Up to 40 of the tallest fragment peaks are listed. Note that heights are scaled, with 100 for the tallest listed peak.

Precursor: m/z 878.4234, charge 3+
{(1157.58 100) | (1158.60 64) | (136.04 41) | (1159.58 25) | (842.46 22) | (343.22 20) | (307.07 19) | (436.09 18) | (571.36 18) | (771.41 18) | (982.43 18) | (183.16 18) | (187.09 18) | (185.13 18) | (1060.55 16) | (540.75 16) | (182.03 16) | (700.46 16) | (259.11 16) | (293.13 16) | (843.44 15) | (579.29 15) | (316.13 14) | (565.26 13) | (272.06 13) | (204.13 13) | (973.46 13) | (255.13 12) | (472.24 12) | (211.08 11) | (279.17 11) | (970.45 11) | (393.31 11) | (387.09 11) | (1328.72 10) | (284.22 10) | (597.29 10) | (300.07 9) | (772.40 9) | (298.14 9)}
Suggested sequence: TLS[Phospho]PSEEAQGLLGLPSMAAEVEAPR, 70% / T[Phospho]LSPSEEAQGLLGLPSMAAEVEAPR, 15% / TLSPS[Phospho]EEAQGLLGLPSMAAEVEAPR, 10%
The fragments leave the site open.
Protein match: 3',5'-cyclic-AMP phosphodiesterase 4A (Pde4a, O89084); Location: 784-808; Species: Mus musculus; Neutral mass: 2632.248 Da
Peak labels under the best match: 1157.58 -> y11, 1158.60 -> y11 iso1, 842.46 -> y8, 343.22 -> y3, 571.36 -> y5, 771.41 -> y7, 982.43 -> b10-H3PO4, 187.09 -> a2, 1060.55 -> y10, 540.75 -> b10²⁺, 700.46 -> y6, 843.44 -> y8 iso1, 579.29 -> y11²⁺, 272.06 -> y2, 973.46 -> y9, 255.13 -> y2-NH3, 472.24 -> y4, 970.45 -> y19²⁺, 284.22 -> b3-H3PO4, 597.29 -> b6-H3PO4, 772.40 -> y7 iso1

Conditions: Organism of origin: Mus musculus. MS used: Orbitrap Fusion Lumos. Low-resolution MS/MS; allow 0.5 m/z on fragment masses.